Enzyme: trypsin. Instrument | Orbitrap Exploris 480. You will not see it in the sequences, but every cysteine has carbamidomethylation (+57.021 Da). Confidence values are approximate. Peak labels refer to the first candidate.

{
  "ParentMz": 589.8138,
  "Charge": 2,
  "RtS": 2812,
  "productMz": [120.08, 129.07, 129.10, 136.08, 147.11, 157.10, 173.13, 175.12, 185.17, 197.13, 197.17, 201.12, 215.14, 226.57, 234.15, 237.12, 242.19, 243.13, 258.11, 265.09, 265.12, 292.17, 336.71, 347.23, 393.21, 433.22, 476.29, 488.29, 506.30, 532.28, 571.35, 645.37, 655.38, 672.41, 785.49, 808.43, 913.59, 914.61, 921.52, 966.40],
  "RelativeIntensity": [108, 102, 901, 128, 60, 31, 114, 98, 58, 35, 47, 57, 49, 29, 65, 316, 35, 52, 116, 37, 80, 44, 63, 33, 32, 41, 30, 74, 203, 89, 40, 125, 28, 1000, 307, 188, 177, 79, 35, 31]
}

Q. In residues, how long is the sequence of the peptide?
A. 11 residues in total.

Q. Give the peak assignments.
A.
175.12 → y1
433.22 → y4
532.28 → y5
645.37 → y6
808.43 → y7
921.52 → y8
129.07 → b2
258.11 → b3
136.08 → Y immonium

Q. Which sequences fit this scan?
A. {"GAEIYIVSNGR": "99%"}